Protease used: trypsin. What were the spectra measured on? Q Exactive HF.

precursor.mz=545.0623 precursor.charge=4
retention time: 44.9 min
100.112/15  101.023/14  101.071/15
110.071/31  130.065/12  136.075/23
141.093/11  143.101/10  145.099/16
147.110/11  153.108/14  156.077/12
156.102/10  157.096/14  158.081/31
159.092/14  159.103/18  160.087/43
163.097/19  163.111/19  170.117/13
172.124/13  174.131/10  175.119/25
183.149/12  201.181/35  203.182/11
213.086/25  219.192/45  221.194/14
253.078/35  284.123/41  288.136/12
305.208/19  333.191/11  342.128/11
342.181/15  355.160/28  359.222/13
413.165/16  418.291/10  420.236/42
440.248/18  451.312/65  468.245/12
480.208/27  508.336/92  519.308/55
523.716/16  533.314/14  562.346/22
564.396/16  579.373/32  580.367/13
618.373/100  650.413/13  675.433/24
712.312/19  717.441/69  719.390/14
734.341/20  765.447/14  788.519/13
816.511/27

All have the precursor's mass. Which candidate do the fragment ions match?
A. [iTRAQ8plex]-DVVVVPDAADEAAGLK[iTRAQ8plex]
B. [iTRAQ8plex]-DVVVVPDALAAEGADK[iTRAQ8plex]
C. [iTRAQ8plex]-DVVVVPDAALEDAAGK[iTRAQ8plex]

Answer: C, [iTRAQ8plex]-DVVVVPDAALEDAAGK[iTRAQ8plex].

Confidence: 99%
Assignments:
284.123  int(PDA)
355.160  int(PDAA)
420.236  b1
451.312  y1
468.245  int(PDAAL)
508.336  y2
519.308  b2
562.346  y3-NH3
579.373  y3
618.373  b3
650.413  y4
717.441  b4
765.447  y5
788.519  a5
816.511  b5